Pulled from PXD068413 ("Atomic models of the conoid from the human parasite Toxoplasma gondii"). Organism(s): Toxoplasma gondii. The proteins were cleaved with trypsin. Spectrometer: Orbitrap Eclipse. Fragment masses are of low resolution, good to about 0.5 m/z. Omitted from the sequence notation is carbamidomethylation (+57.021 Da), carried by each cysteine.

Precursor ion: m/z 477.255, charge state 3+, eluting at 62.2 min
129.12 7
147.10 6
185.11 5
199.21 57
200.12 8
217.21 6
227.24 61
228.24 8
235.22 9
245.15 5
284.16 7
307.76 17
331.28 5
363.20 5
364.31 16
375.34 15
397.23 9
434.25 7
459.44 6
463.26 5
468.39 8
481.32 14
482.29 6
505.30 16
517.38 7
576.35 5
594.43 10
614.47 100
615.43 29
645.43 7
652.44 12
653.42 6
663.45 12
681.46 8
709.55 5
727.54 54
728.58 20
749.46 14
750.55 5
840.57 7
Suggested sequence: HPFVLSPFAATDK (99%)
Modifications: none
Theoretical neutral mass: 1428.7402 Da
Bond coverage: 9 of 12
Neutral mass: 1428.743 Da
Stretches of unproven order: H1-P2, F3-V4, T11-D12
Ions assigned:
129.12 7 y1-H2O
147.10 6 y1
185.11 5 ?
199.21 57 ?
200.12 8 ?
217.21 6 b2-H2O
227.24 61 ?
228.24 8 ?
235.22 9 b2
245.15 5 y2-NH3
284.16 7 ?
307.76 17 ?
331.28 5 ?
363.20 5 y3
364.31 16 b3-H2O
375.34 15 y7 2+
397.23 9 ?
434.25 7 y4
459.44 6 ?
463.26 5 ?
468.39 8 ?
481.32 14 b4
482.29 6 ?
505.30 16 y5
517.38 7 ?
576.35 5 ?
594.43 10 b5
614.47 100 ?
615.43 29 ?
645.43 7 ?
652.44 12 y6
653.42 6 y6 iso1
663.45 12 b6-H2O
681.46 8 b6
709.55 5 ?
727.54 54 ?
728.58 20 ?
749.46 14 y7
750.55 5 y7 iso1
840.57 7 ?